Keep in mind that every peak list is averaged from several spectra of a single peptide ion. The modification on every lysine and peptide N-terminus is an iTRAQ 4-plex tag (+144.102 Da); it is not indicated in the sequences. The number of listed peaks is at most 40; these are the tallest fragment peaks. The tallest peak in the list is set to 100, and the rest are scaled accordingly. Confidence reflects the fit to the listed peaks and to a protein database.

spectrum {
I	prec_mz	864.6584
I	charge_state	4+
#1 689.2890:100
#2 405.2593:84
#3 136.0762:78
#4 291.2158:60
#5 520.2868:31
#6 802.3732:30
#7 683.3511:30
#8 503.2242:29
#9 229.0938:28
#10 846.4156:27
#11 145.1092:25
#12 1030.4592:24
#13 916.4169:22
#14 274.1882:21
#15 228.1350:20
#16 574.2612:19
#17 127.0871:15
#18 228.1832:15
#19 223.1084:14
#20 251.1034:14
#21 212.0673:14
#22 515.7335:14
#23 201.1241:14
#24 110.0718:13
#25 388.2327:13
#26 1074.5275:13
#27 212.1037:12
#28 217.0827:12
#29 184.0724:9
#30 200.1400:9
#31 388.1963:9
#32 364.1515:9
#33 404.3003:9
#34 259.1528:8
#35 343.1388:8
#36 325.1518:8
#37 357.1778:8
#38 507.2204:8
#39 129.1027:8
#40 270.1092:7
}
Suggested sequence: NEDADINNISYASEFLNNNVDIYYDNK (confidence 99%)
Modified residues: only the fixed ones | Chemical formula: C145[13C]6H223N37[15N]2O54 | Intensity explained: 84% | Cleavages seen: 14 of 26
What each peak is: b_5 689.2890, y_2 405.2593, imm(Y) 136.0762, y_1 291.2158, y_3 520.2868, b_6 802.3732, y_4 683.3511, b_3 503.2242, internal NN 229.0938, y_5 846.4156, intact tag 145.1092, b_8 1030.4592, b_7 916.4169, y_1-NH3 274.1882, internal IN 228.1350, b_4 574.2612, internal SY-CO 223.1084, internal SY 251.1034, internal IS 201.1241, y_2-NH3 388.2327, y_7 1074.5275, internal SE 217.0827, internal IN-CO 200.1400, b_2 388.1963, internal SEF 364.1515, b_1 259.1528, internal NNN 343.1388

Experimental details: The sample analysed here came from Plasmodium falciparum. The data were collected using HCD fragmentation.